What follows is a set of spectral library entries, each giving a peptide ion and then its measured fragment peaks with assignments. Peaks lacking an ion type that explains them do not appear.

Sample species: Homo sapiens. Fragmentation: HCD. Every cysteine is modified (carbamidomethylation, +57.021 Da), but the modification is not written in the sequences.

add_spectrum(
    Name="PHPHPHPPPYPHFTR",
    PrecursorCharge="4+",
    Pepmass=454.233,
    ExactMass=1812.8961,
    mz_values=[110.072,120.081,136.076,175.119,207.124,235.119,280.651,283.645,329.177,332.171,400.701,423.235,441.236,459.235,469.231,507.761,556.288,560.295,657.347,820.410,917.463,1014.515,1111.568],
    intensity_values=[47,9,7,11,34,100,5,4,11,5,4,11,7,5,13,42,21,8,28,4,25,11,15],
    ann=["H immonium","F immonium","Y immonium","y1","a2","b2","y4^2","b5^2","y5^2","b3","b7^2","y3","a4","y7^2","b4","y8^2","y9^2","y4","y5","y6","y7","y8","y9"]
)
How sure: very high

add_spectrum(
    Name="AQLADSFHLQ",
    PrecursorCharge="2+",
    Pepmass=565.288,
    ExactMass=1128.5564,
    mz_values=[110.072,120.082,183.077,200.104,251.151,260.162,313.188,397.220,485.253,487.194,631.319,746.351,817.390,930.471],
    intensity_values=[23,7,58,100,17,5,13,17,5,8,16,9,23,27],
    ann=["H immonium","F immonium","b2-NH3","b2","internal HL","y2","b3","y3","internal SFHL","internal DSFH","y5","y6","y7","y8"]
)
How sure: very high

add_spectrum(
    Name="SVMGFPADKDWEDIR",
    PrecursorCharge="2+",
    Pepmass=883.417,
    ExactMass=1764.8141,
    mz_values=[120.081,159.113,175.119,187.108,189.069,284.124,288.203,336.137,357.159,373.187,375.170,412.220,494.244,504.227,522.238,622.799,696.335,718.352,724.845,725.345,790.365,790.865,833.378,961.477,1076.500,1147.537,1244.592,1448.681,1478.627],
    intensity_values=[8,20,10,18,5,6,100,6,13,5,22,5,15,7,5,40,8,22,8,9,17,22,10,16,9,8,95,12,13],
    ann=["F immonium","a2","y1","b2","internal MG","internal PAD","y2","internal MGF","b4-H2O","internal GFPA","b4","internal PADK","a5","b5-H2O","b5","y10^2","y11^2","y5","y12^2","y12^2 isotope","y13^2","y13^2 isotope","y6","y7","y8","y9","y10","y12","b13"]
)
How sure: very high